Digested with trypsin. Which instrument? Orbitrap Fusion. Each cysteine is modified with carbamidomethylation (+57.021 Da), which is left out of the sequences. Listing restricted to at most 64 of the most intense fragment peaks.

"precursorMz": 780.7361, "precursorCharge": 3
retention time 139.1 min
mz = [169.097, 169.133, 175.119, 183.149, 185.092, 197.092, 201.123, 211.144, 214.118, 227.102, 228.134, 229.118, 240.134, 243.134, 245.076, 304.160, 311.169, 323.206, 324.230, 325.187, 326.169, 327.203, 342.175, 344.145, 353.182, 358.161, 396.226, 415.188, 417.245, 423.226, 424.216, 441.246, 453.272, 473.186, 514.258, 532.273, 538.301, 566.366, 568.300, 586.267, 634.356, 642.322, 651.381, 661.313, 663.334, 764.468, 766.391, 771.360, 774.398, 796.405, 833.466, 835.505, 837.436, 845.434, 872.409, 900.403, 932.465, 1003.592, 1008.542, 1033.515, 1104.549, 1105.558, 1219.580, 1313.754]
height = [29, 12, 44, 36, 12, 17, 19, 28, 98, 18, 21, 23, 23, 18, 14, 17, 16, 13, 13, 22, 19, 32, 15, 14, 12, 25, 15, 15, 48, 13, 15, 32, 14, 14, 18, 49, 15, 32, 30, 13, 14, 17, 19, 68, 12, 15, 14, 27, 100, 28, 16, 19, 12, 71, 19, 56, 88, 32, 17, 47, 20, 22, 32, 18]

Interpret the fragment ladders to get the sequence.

Since the precursor at m/z 780.7361 has charge 3+, its neutral mass is 2339.186 Da.

Starting from water plus a proton (19.018), the y series reads from the C-terminus:
y1 175.119: +156.101 = R
y2 304.160: +129.041 = E
y3 417.245: +113.085 = L/I
y4 532.273: +115.028 = D
y5 661.313: +129.040 = E
y6 774.398: +113.085 = L/I
y7 845.434: +71.036 = A
y8 932.465: +87.031 = S
y9 1033.515: +101.050 = T
y10 1104.549: +71.034 = A
y11 1219.580: +115.031 = D
Gap between the last y ion and the whole peptide (MH+): 1120.61 = residues not identified by this step

Take a proton (1.007) as the start and read the b series from the N-terminus:
b2 214.118: +213.111 = perhaps G + R, or N + V (order unknown)
b3 327.203: +113.085 = L/I
b4 441.246: +114.043 = N
b5 538.301: +97.055 = P
b6 651.381: +113.080 = L/I
b7 764.468: +113.087 = L/I
b9 1008.542: +244.074 = perhaps D + E, or M(+15.99) + P (order unknown)

The complement of y 1219.580 lies 113.08 from b 1008.542: L/I

Partial sequence: [213.111]LNPLL[244.074]LDATSALEDLER. L is written for L/I.

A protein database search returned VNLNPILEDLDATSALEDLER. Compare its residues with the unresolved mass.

213.111 Da is VN, whose residues add up to 213.111.
244.074 Da is ED, whose residues add up to 244.070.
Calculated mass 2339.186 Da; observed 2339.186 Da.

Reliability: 0.99
Peak annotations:
y(1): 175.12
int. PI-CO: 183.15
b(2)-NH3: 197.09
int. DL-CO: 201.12
int. PI: 211.14
b(2): 214.12
int. NL: 228.13
int. DL: 229.12
int. LE: 243.13
int. ED: 245.08
y(2): 304.16
int. PIL: 324.23
int. LNP: 325.19
b(3): 327.20
int. NLN: 342.18
int. DLD: 344.15
int. LED: 358.16
y(3): 417.25
y(7)²⁺: 423.23
b(4)-NH3: 424.22
b(4): 441.25
int. PILE: 453.27
int. EDLD: 473.19
y(4)-H2O: 514.26
y(4): 532.27
b(5): 538.30
int. PILED: 568.30
b(6)-NH3: 634.36
b(6): 651.38
y(5): 661.31
b(7): 764.47
y(6): 774.40
y(7): 845.43
y(8): 932.47
b(9): 1008.54
y(9): 1033.52
y(10): 1104.55
y(10) iso1: 1105.56
y(11): 1219.58